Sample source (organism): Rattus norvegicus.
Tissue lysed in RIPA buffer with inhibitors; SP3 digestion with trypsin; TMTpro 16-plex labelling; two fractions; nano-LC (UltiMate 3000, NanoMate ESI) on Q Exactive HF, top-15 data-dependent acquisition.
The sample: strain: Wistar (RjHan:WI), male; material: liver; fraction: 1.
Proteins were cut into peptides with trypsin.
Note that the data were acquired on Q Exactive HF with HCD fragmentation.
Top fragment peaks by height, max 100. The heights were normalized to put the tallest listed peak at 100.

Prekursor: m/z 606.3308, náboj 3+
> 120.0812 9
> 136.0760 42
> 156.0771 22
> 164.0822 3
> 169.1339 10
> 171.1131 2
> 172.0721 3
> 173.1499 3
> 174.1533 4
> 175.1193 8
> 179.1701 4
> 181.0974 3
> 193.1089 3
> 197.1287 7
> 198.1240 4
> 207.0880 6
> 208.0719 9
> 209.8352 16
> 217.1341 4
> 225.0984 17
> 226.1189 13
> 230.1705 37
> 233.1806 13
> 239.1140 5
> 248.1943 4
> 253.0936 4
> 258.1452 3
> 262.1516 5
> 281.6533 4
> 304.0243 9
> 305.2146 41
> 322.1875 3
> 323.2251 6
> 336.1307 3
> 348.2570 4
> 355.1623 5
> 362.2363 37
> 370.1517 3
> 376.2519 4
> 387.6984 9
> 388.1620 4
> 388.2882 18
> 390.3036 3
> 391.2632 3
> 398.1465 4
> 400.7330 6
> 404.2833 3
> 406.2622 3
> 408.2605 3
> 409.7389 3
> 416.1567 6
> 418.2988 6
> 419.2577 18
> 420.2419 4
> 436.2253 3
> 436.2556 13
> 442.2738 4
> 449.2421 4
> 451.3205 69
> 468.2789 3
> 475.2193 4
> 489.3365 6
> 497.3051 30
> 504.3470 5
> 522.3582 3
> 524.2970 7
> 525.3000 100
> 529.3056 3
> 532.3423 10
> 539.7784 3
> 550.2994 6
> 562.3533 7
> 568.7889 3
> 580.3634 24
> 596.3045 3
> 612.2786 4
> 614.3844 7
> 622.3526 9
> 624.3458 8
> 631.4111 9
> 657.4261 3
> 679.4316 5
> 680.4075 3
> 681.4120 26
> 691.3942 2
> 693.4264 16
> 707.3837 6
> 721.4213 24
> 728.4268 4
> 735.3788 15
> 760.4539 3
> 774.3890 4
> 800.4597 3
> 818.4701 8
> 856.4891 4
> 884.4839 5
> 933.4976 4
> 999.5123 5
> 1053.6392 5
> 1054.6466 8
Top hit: [TMTpro]-GYPVYN[Deamidated]HTEK[TMTpro] - 99%
Chemical formula: C71[13C]14H127N15[15N]4O24 | Calculated monoisotopic mass: 1815.9652 Da | Explained intensity: 54% | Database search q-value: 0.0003 | From protein: Glycine N-acyltransferase-like protein (Glyatl1, B1H250) | Protein positions: 258-267 | Order not shown by the fragments: none
Identified fragments:
136.0760: Imm-Y
169.1339: int. PV-CO
197.1287: int. PV
225.0984: int. N[Deamidated]H-CO
239.1140: int. HT
253.0936: int. N[Deamidated]H
305.2146: cleaved tag
362.2363: b1
400.7330: y4-H2O^2
409.7389: y4^2
416.1567: int. YN[Deamidated]H
451.3205: y1
475.2193: int. PVYN[Deamidated]
497.3051: a2
525.3000: b2
539.7784: y6-H2O^2
562.3533: y2-H2O
568.7889: b7^2
580.3634: y2
612.2786: int. PVYN[Deamidated]H
622.3526: b3
681.4120: y3
693.4264: a4
721.4213: b4
800.4597: y4-H2O
818.4701: y4
856.4891: a5
884.4839: b5
933.4976: y5
999.5123: b6